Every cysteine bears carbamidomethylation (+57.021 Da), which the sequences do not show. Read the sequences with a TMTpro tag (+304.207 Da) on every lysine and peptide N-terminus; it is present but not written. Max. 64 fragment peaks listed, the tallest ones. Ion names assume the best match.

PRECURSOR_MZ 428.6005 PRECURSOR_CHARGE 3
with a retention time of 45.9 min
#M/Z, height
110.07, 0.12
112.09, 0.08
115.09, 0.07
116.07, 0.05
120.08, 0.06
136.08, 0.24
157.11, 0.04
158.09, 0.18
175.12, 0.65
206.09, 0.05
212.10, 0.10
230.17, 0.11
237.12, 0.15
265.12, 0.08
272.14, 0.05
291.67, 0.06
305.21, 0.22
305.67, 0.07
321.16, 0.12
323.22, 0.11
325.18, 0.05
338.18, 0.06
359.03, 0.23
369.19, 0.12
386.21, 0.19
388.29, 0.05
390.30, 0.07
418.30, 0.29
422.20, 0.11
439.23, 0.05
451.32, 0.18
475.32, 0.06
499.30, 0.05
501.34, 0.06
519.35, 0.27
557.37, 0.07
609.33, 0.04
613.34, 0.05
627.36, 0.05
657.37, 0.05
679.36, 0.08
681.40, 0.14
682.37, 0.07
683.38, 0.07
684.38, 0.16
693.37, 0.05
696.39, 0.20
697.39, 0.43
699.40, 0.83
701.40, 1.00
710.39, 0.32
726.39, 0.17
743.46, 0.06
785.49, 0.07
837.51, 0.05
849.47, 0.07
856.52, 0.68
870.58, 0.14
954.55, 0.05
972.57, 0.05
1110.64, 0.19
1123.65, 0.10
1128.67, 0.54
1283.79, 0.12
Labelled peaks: y1 +R 175.12 | y3 +PN 386.21 | y4 +I 499.30 | y5 +N 613.34 | y6 +P 710.39 | b1 +L 418.30 | b4 +RPN 785.49 | y1-H2O 157.11 | y1-NH3 158.09 | y2-NH3 272.14 | y3-NH3 369.19 | y6-NH3 693.37 | y7-NH3 849.47 | b2-NH3 557.37 | a1 390.30 | p 1283.79 | int PNI 325.18 | int NIPN 439.23 | immonium R-NH3 112.09 | cleaved tag 305.21
Likeliest peptide: LRPNIPNR (prob. 99%)
Modifications: only the fixed ones; Formula: C50[13C]7H99N17[15N]2O14; Intensity explained: 27%; Backbone bonds with an ion: 6 of 7; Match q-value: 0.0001; Protein match: TGF-beta receptor type-1 (Tgfbr1, Q64729); Location: 450-457; Organism: Mus musculus; Observed mass: 1282.780 Da

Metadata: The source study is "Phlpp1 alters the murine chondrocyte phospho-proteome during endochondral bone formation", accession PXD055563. In terms of species, the sample is from Mus musculus. Sample conditions: material: chondrocytes; extract: total protein (unenriched); fraction: 08. Protein digestion was performed with trypsin. Instrument = Orbitrap Fusion Lumos.